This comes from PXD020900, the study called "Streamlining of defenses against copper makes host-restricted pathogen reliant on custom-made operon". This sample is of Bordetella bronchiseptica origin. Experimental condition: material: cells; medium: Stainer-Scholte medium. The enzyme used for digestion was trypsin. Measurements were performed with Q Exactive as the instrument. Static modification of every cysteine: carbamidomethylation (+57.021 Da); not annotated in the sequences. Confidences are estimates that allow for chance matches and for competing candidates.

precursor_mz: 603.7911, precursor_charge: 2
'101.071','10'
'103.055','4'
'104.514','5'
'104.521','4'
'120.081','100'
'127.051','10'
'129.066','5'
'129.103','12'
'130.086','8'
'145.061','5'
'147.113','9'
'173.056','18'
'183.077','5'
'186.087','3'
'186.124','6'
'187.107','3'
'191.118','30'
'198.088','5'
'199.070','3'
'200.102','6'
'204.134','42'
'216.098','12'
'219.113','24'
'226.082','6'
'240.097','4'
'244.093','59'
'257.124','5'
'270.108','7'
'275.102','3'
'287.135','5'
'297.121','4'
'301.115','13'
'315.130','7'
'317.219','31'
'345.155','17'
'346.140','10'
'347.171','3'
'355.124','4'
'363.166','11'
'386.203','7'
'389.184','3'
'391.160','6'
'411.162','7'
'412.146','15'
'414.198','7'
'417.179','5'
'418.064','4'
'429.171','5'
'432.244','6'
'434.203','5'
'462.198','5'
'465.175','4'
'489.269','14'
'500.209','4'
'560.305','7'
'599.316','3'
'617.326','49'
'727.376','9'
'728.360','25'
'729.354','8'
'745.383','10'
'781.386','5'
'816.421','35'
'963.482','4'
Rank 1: GDAFAQGAGDIGK [0.99]
Calculated mass: 1205.5677 Da; Mass error: -0.0 ppm; Protein: 5-methyltetrahydropteroyltriglutamate--homocysteine methyltransferase (metE, Q7WKM7); Position in protein: 173-185; Organism: Bordetella bronchiseptica; Precursor neutral mass: 1205.568 Da
Annotation: 147.113 = y_1; 204.134 = y_2; 317.219 = y_3; 432.244 = y_4; 489.269 = y_5; 560.305 = y_6; 617.326 = y_7; 745.383 = y_8; 816.421 = y_9; 963.482 = y_10; 173.056 = b_2; 244.093 = b_3; 391.160 = b_4; 462.198 = b_5; 129.103 = y_1-H2O; 130.086 = y_1-NH3; 186.124 = y_2-H2O; 187.107 = y_2-NH3; 599.316 = y_7-H2O; 727.376 = y_8-H2O; 728.360 = y_8-NH3; 226.082 = b_3-H2O; 145.061 = a_2; 216.098 = a_3; 363.166 = a_4; 434.203 = a_5; 129.066 = internal GA; 186.087 = internal QG; 191.118 = internal AF-CO; 200.102 = internal AQ; 219.113 = internal AF; 257.124 = internal AQG; 301.115 = internal GAGD; 347.171 = internal FAQ; 101.071 = immonium Q; 120.081 = immonium F